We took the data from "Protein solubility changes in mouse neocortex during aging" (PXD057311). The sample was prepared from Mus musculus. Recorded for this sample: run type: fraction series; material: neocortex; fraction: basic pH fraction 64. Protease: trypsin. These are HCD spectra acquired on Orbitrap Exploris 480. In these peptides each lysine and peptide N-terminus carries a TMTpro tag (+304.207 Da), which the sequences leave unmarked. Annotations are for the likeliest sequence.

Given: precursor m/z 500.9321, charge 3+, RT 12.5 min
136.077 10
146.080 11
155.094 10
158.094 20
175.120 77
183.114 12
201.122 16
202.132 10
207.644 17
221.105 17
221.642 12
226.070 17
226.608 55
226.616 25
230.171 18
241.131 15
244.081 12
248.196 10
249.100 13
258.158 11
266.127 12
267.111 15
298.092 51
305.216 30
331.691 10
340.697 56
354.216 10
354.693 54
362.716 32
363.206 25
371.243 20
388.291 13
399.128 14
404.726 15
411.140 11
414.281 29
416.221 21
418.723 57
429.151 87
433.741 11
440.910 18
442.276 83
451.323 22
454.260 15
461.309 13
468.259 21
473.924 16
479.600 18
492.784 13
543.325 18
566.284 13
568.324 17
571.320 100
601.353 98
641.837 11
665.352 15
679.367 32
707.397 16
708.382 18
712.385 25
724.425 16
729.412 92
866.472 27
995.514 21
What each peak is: 571.320 [b2], 601.353 [y5-CH4SO], 729.412 [y6-CH4SO], 442.276 [b1], 175.120 [y1], 418.723 [b4++], 354.693 [b3++], 305.216 [whole tag], 414.281 [a1], 866.472 [y7-CH4SO], 995.514 [y8-CH4SO], 468.259 [b5++], 158.094 [y1-NH3], 708.382 [b3], 543.325 [a2], 479.600 [precursor-CH4SO+++], 665.352 [y5], 566.284 [y4], 221.642 [b1++]
Candidate peptides:
  HEHQVM(+15.99)LMR | 55%
  HEHQVMLM(+15.99)R | 40%
The fragments leave the site open.
Source protein: Non-POU domain-containing octamer-binding protein (Nono, Q99K48)
Residues: 307-315